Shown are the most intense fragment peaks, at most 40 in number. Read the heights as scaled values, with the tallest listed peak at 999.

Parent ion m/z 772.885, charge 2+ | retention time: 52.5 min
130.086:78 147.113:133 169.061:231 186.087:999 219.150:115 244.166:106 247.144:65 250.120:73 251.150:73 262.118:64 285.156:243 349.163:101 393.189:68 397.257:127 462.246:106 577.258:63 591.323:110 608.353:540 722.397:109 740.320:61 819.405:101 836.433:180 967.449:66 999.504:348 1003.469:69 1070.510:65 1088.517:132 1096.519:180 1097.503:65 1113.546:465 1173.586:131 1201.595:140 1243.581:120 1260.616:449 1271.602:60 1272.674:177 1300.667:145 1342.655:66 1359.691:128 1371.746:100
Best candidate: GQVFNYNNPNHLK (0.99)
Molecular formula: C69H101N21O20
Calculated monoisotopic mass: 1543.7532 Da
Matched intensity: 77%
Fragment ions: 130.086 -> y(1)-NH3, 147.113 -> y(1), 169.061 -> b(2)-NH3, 186.087 -> b(2), 219.150 -> int VF-CO, 247.144 -> int VF, 251.150 -> int HL, 262.118 -> int FN, 285.156 -> b(3), 349.163 -> int PNH, 397.257 -> y(3), 462.246 -> int PNHL, 591.323 -> y(5)-NH3, 608.353 -> y(5), 722.397 -> y(6), 819.405 -> y(7)-NH3, 836.433 -> y(7), 999.504 -> y(8), 1096.519 -> y(9)-NH3, 1113.546 -> y(9), 1243.581 -> y(10)-NH3, 1260.616 -> y(10), 1342.655 -> y(11)-NH3, 1359.691 -> y(11)

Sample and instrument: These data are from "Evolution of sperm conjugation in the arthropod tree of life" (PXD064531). Conditions of this sample: organism: Cuerna striata; material: spermatostyles (pooled from several males); extract: SDS-PAGE gel slice, in-gel tryptic digest; fraction: gel slice 3. The peptides result from digestion with trypsin. The mass spectrometer was Orbitrap Fusion Lumos.